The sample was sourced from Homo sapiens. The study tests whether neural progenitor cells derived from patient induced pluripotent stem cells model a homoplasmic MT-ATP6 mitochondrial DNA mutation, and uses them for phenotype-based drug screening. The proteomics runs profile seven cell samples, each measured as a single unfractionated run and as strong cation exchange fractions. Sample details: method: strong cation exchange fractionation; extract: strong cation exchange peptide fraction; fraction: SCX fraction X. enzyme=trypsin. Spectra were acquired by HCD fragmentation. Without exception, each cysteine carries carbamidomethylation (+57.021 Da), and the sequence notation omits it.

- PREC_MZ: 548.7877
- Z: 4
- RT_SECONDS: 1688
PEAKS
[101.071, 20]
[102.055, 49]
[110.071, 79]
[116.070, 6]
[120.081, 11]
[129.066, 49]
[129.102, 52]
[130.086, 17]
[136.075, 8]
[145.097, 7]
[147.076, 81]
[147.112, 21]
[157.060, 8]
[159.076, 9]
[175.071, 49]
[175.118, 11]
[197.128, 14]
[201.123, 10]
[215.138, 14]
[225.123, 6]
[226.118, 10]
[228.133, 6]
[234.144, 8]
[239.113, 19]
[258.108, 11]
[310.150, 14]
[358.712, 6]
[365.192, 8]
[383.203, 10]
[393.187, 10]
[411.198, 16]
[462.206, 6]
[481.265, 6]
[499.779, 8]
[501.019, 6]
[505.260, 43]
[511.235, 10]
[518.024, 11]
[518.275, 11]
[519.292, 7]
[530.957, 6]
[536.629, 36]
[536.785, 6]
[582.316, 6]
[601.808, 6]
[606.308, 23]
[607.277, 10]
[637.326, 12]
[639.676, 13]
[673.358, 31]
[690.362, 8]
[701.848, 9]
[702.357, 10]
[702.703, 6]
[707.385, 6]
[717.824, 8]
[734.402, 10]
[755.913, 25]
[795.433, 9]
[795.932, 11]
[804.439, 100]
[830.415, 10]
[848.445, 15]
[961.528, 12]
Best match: SSTATHPPGPAVQLNKTPSSSK (secure)
Molecular formula: C93H154N28O33; Theoretical neutral mass: 2191.1233 Da; Precursor mass error: -0.7 ppm; Cleavages seen: 13 of 21; Protein match: Ribosomal RNA processing protein 1 homolog B (RRP1B, Q14684); Organism: Homo sapiens; Stretches of unproven order: A4-T5, G9-Q13, P18-S20
Peaks accounted for: 147.112 y1 | 234.144 y2 | 505.260 y5 | 606.308 y6 | 734.402 y7 | 848.445 y8 | 961.528 y9 | 481.265 y9^2+ | 707.385 y14^2+ | 755.913 y15^2+ | 804.439 y16^2+ | 536.629 y16^3+ | 582.316 y17^3+ | 639.676 y19^3+ | 673.358 y20^3+ | 175.071 b2 | 129.102 y1-H2O | 130.086 y1-NH3 | 536.785 y10-NH3^2+ | 795.433 y16-H2O^2+ | 795.932 y16-NH3^2+ | 157.060 b2-H2O | 258.108 b3-H2O | 147.076 a2 | 226.118 internal GPA | 228.133 internal VQ | 239.113 internal TH | 310.150 internal ATH | 411.198 internal TATH | 519.292 internal PPGPAV | 101.071 imm(Q) | 110.071 imm(H)